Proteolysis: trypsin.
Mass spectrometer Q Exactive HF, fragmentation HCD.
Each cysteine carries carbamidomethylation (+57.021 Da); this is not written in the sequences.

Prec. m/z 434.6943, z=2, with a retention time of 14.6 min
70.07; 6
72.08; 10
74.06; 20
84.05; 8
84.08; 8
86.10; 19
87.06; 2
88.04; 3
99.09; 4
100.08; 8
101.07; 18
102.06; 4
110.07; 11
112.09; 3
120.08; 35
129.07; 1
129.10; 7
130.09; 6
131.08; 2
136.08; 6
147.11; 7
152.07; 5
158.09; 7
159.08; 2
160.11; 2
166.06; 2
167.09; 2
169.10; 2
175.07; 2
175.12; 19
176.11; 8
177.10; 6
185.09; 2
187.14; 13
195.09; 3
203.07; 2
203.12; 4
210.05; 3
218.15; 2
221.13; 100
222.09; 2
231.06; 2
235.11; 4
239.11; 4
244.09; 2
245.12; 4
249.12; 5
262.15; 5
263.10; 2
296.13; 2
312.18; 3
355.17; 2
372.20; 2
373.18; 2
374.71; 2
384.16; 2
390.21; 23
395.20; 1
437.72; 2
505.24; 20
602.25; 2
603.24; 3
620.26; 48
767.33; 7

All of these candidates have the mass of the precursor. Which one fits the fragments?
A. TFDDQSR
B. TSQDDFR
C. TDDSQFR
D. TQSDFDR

Option A. Matched b and y ions: 7 for A, 3 for B, 3 for C and 3 for D.

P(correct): 99%
Matched peaks: 74.06 = a1; 84.05 = Imm-Q-NH3; 88.04 = Imm-D; 101.07 = Imm-Q; 112.09 = Imm-R-NH3; 120.08 = Imm-F; 158.09 = y1-NH3; 175.12 = y1; 203.07 = DD-CO internal; 221.13 = a2; 231.06 = DD internal; 235.11 = FD-CO internal; 244.09 = DQ internal; 245.12 = y2-NH3; 249.12 = b2; 262.15 = y2; 263.10 = FD internal; 372.20 = y3-H2O; 373.18 = y3-NH3; 390.21 = y3; 505.24 = y4; 602.25 = y5-H2O; 603.24 = y5-NH3; 620.26 = y5; 767.33 = y6